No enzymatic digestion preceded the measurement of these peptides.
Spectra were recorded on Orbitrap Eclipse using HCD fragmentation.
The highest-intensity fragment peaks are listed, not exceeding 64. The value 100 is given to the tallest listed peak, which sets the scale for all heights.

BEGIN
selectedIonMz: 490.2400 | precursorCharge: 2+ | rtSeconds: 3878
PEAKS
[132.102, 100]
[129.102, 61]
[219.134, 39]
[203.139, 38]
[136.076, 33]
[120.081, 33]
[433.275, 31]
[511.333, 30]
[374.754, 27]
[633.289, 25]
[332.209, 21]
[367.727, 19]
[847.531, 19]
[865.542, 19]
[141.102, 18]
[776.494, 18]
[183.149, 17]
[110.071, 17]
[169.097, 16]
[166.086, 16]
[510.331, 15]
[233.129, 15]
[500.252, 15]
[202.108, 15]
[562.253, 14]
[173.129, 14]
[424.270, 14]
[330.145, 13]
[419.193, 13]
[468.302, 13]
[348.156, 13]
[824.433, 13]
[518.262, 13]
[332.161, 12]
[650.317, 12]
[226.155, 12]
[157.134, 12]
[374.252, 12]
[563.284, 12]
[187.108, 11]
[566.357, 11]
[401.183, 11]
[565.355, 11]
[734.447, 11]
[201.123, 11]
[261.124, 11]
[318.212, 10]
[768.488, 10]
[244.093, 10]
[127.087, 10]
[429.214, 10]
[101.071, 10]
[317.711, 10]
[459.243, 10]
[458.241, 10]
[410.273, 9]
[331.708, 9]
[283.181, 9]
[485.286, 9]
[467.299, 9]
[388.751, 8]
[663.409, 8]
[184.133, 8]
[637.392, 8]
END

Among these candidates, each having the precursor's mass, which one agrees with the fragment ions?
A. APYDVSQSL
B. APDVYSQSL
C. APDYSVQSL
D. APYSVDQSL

D, i.e. APYSVDQSL. Tally of matched b and y ions: 5 for A, 4 for B, 4 for C and 7 for D.

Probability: 99%
Interpreted peaks: 101.071 = imm. Q; 132.102 = y1+; 136.076 = imm. Y; 141.102 = a2+; 169.097 = b2+; 201.123 = y2-H2O+; 219.134 = y2+; 330.145 = PYS-H2O internal; 332.161 = b3+; 348.156 = PYS internal; 401.183 = b4-H2O+; 419.193 = b4+; 500.252 = b5-H2O+; 518.262 = b5+; 562.253 = PYSVD internal; 633.289 = b6+